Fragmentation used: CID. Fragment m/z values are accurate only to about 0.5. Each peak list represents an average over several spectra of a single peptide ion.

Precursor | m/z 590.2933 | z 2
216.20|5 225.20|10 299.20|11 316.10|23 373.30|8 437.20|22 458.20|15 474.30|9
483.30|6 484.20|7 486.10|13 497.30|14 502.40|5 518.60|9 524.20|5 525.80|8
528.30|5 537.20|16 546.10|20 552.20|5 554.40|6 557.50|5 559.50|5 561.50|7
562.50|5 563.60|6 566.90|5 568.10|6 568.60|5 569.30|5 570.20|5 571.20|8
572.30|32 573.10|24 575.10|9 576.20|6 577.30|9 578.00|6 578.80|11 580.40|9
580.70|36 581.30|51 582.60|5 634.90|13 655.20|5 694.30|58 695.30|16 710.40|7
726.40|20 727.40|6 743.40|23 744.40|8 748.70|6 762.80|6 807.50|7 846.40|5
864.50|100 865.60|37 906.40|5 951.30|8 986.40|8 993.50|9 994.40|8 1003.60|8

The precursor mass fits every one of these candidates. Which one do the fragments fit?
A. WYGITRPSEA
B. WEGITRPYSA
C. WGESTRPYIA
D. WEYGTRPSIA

The answer is B. In terms of matched b and y ions, the counts are 4 for A, 13 for B, 6 for C and 5 for D.

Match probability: 99%
Ions assigned:
- y8, 864.50
- y6, 694.30
- parent-H2O²⁺, 581.30
- y8 isotope, 865.60
- b2, 316.10
- b6, 743.40
- y4, 437.20
- b6-NH3, 726.40
- y6 isotope, 695.30
- a4, 458.20
- y9²⁺, 497.30
- b4, 486.10
- y9, 993.50
- b8-NH3, 986.40
- b8, 1003.60
- b6 isotope, 744.40
- y7, 807.50
- b6-NH3 isotope, 727.40
- y8-H2O, 846.40